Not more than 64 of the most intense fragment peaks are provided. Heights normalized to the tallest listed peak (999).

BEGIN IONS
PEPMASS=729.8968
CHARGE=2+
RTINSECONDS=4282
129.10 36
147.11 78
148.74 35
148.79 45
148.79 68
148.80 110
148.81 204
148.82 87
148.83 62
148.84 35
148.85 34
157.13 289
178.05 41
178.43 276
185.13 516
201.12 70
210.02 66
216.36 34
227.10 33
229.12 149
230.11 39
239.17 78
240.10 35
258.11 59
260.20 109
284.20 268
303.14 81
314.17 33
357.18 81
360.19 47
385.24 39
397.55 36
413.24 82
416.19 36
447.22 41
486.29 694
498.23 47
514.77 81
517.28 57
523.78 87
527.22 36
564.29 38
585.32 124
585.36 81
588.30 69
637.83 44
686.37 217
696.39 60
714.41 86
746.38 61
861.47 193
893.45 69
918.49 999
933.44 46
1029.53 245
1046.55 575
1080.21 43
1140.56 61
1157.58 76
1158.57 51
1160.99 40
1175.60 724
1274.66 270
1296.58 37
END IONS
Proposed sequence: ALVEQGFT(+27.99)VPEIK
Reliability: 0.90
Alternative assignments: n/a
PTMs: formylation on T8; Chemical formula: C67H107N15O21; Mass error: +1.7 ppm; Cleavages seen: 10 of 12; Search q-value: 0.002; Protein: Apolipoprotein B-100 (APOB, P04114); Organism: Homo sapiens; Residues whose order the peaks leave open: A1-L2, P10-E11
Peaks accounted for: 918.49 -> y8, 1175.60 -> y10, 486.29 -> y4, 1046.55 -> y9, 185.13 -> b2, 157.13 -> a2, 1274.66 -> y11, 284.20 -> b3, 1029.53 -> y9-NH3, 861.47 -> y7, 229.12 -> int(VE), 260.20 -> y2, 523.78 -> y9²⁺, 714.41 -> y6, 413.24 -> b4, 514.77 -> y9-H2O²⁺, 357.18 -> int(VEQ), 585.36 -> y5, 147.11 -> y1, 1157.58 -> y10-H2O, 201.12 -> int(VE-CO), 588.30 -> y10²⁺, 696.39 -> y6-H2O, 258.11 -> int(EQ), 1158.57 -> y10-NH3, 637.83 -> y11²⁺, 230.11 -> int(EQ-CO), 385.24 -> a4, 129.10 -> y1-H2O, 240.10 -> int(EQ-H2O), 227.10 -> int(PE)

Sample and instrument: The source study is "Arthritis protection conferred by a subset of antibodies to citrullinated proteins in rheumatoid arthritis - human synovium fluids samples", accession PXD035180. Species of origin: Homo sapiens. The sample: material: synovial fluid, immunoprecipitated; clinical group: rheumatoid arthritis. Protease for the digest: trypsin. The fragmentation method was HCD, and the measurements were made on Orbitrap Fusion Lumos.